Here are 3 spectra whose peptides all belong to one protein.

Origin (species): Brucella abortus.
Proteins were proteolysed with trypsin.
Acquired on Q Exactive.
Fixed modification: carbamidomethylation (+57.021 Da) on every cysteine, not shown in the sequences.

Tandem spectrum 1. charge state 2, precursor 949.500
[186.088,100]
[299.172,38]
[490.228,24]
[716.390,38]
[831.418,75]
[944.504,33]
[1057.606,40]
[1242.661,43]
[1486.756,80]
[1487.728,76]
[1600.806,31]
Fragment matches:
- y(4), 490.23
- y(6) +LI, 716.39
- y(7) +D, 831.42
- y(8) +I, 944.50
- y(9) +L, 1057.61
- y(11) +NA, 1242.66
- y(13) +DE, 1486.76
- b(2) +GQ, 186.09
- b(3) +I, 299.17
Candidate sequences:
* GQIIDENALIDLIEEGR, 0.99

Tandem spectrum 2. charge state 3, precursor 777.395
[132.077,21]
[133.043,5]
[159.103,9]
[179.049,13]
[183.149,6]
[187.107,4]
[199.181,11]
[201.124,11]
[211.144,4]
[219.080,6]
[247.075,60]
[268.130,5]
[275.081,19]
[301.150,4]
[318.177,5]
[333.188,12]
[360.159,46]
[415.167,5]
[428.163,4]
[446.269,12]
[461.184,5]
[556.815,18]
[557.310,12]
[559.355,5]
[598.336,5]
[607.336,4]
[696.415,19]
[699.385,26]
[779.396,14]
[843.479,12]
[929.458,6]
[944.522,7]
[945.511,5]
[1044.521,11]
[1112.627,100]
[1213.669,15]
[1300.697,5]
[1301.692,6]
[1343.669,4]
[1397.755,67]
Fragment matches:
- y(3) +SAR, 333.19
- y(4) +L, 446.27
- y(5) +L, 559.36
- y(6) +H, 696.42
- y(7) +F, 843.48
- y(8) +T, 944.52
- y(10) +PA, 1112.63
- y(10)^2, 556.82
- y(11) +T, 1213.67
- y(11)^2, 607.34
- y(12) +S, 1300.70
- y(13) +P, 1397.76
- y(13)^2, 699.39
- y(14)^2 +C, 779.40
- y(17)^2 +SVN, 929.46
- b(2) +MD, 247.08
- b(3) +I, 360.16
- y(11)-18^2, 598.34
- a(2), 219.08
- int(SV), 187.11
- int(IS), 201.12
- int(NC), 275.08
- int(SVN), 301.15
- int(SVNC), 461.18
- imm C(cam), 133.04
- y(12)+i, 1301.69
Candidate sequences:
* MDIISVNCPSTPATFHLLSAR, 0.99

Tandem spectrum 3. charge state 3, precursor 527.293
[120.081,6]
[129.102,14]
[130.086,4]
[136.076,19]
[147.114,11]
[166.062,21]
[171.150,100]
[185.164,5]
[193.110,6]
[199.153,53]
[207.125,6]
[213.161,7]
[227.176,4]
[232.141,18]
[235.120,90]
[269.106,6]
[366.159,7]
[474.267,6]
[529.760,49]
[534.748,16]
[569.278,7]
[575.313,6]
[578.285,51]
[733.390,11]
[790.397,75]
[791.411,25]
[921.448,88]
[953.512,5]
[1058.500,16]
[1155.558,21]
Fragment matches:
- y(2) +GR, 232.14
- y(4) +IE, 474.27
- y(5) +T, 575.31
- y(7) +SA, 733.39
- y(8) +G, 790.40
- y(9) +M, 921.45
- y(10) +H, 1058.50
- y(10)^2, 529.76
- y(11) +P, 1155.56
- y(11)^2, 578.29
- y(11)-18^2, 569.28
- a(2), 171.15
- int(VL-28), 185.16
- int(PH-28), 207.13
- int(VL), 213.16
- int(LL), 227.18
- int(PH), 235.12
- int(HM), 269.11
- int(PHM), 366.16
Candidate sequences:
* VVLLPHMGSATIEGR, 0.99

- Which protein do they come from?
  D-isomer specific 2-hydroxyacid dehydrogenases family protein (BruAb1_2150, Q57A89).

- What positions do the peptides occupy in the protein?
  MDIISVNCPSTPATFHLLSAR (210-230), GQIIDENALIDLIEEGR (247-263), VVLLPHMGSATIEGR (291-305).

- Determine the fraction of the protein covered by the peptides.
  53 of 334 residues; coverage 16%.